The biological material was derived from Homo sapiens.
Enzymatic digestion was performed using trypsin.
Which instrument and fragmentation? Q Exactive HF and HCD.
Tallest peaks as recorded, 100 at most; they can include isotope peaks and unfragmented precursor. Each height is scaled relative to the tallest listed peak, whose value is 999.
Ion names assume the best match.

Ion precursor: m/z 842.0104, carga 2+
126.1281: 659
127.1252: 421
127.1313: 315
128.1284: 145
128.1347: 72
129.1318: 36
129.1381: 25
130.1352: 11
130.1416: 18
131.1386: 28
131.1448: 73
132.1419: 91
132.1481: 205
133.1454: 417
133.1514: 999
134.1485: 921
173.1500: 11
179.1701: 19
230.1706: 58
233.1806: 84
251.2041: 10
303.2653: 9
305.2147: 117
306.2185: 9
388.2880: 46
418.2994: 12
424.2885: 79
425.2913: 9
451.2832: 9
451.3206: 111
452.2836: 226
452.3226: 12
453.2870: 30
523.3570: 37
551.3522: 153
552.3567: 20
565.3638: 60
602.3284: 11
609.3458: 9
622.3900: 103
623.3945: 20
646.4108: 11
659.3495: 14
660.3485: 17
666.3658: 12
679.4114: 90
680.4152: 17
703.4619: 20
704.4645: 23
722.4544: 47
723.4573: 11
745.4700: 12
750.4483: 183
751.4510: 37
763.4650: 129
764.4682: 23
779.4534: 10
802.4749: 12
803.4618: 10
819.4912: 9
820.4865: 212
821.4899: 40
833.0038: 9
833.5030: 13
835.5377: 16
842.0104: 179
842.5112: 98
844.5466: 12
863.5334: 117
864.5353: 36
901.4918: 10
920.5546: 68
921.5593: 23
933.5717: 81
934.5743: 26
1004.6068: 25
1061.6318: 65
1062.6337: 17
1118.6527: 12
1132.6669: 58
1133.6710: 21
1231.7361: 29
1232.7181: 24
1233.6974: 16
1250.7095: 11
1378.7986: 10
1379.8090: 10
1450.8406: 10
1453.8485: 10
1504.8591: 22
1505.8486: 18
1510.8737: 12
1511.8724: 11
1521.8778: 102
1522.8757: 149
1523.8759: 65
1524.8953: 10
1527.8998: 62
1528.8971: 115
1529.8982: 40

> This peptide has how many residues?
11 residues.

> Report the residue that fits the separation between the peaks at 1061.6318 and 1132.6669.
The gap is 71.0351, which matches alanine (A), residue mass 71.0371.

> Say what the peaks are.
{"451.3206": "y1+ +K[TMTpro]", "565.3638": "y2+ +N", "763.4650": "y4+ +PT", "820.4865": "y5+ +G", "933.5717": "y6+ +L", "1004.6068": "y7+ +A", "1061.6318": "y8+ +G", "1132.6669": "y9+ +A", "1231.7361": "y10+ +V", "452.2836": "b1+ +[TMTpro]-F", "551.3522": "b2+ +V", "622.3900": "b3+ +A", "679.4114": "b4+ +G", "750.4483": "b5+ +A", "863.5334": "b6+ +L", "920.5546": "b7+ +G", "1118.6527": "b9+ +PT", "802.4749": "y5-H2O+", "803.4618": "y5-NH3+", "424.2885": "a1+", "523.3570": "a2+", "722.4544": "a5+", "835.5377": "a6+", "833.0038": "parent-H2O++", "833.5030": "parent-NH3++", "842.0104": "parent++", "305.2147": "whole tag", "126.1281": "reporter", "127.1252": "reporter", "127.1313": "reporter", "128.1284": "reporter", "128.1347": "reporter", "129.1318": "reporter", "129.1381": "reporter", "130.1352": "reporter", "130.1416": "reporter", "131.1386": "reporter", "131.1448": "reporter", "132.1419": "reporter", "132.1481": "reporter", "133.1454": "reporter", "133.1514": "reporter", "134.1485": "reporter", "306.2185": "whole tag M+1", "425.2913": "a1+ M+1", "452.3226": "y1+ M+1", "453.2870": "b1+ M+1", "552.3567": "b2+ M+1", "623.3945": "b3+ M+1", "680.4152": "b4+ M+1", "723.4573": "a5+ M+1", "751.4510": "b5+ M+1", "764.4682": "y4+ M+1", "821.4899": "y5+ M+1", "842.5112": "parent++ M+1", "864.5353": "b6+ M+1", "921.5593": "b7+ M+1", "934.5743": "y6+ M+1", "1062.6337": "y8+ M+1", "1133.6710": "y9+ M+1"}

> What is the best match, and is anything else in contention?
[TMTpro]-FVAGALGPTNK[TMTpro] (prob. 0.99)

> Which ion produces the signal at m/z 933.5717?
The signal at m/z 933.5717 corresponds to y6+, namely the last 6 residues (LGPTNK), charge 1+.

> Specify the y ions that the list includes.
y1, y2, y4, y5, y6, y7, y8, y9 and y10.

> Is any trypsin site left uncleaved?
No, none.

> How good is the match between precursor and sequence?
The mass error is +3.0 ppm, as the calculated m/z is 842.0079.